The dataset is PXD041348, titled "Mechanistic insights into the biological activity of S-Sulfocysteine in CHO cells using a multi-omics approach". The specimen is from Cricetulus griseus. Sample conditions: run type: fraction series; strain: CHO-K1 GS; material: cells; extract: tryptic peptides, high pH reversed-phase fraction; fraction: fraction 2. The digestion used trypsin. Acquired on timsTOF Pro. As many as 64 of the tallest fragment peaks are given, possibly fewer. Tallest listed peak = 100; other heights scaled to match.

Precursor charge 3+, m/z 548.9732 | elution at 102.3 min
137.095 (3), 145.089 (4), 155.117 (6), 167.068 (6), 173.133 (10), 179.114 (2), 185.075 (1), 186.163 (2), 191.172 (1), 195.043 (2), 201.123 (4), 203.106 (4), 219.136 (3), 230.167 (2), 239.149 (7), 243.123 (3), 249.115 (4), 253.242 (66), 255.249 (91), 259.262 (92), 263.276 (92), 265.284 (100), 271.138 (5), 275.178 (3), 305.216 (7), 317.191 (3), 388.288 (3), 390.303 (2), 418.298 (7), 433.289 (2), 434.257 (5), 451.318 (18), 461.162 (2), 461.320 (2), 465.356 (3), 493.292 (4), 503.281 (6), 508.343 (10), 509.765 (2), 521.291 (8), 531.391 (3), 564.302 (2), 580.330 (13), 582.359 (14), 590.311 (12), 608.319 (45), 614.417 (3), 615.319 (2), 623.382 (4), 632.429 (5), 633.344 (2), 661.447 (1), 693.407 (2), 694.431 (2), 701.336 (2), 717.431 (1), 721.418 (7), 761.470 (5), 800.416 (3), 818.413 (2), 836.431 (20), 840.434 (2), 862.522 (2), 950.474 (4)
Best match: [+304.2071]-ESSIDNLMK[+304.2071], 0.99
Modifications: a TMTpro tag on the N-terminus and a TMTpro tag on K9
Theoretical neutral mass: 1643.9050 Da
Intensity explained: 21%
Bond coverage: 7 of 8
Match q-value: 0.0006
Protein: Protein S100 (LOC118237690, A0A9J7F791)
Protein positions: 68-76
Taxon: Cricetulus griseus
Neutral mass: 1643.898 Da
Ion assignments:
tag ion: 305.216
b1: 434.257
y1: 451.318
a2: 493.292
b2-18: 503.281
b2: 521.291
a3: 580.330
y2: 582.359
b3-18: 590.311
b3: 608.319
b5-18: 818.413
b5: 836.431
b6: 950.474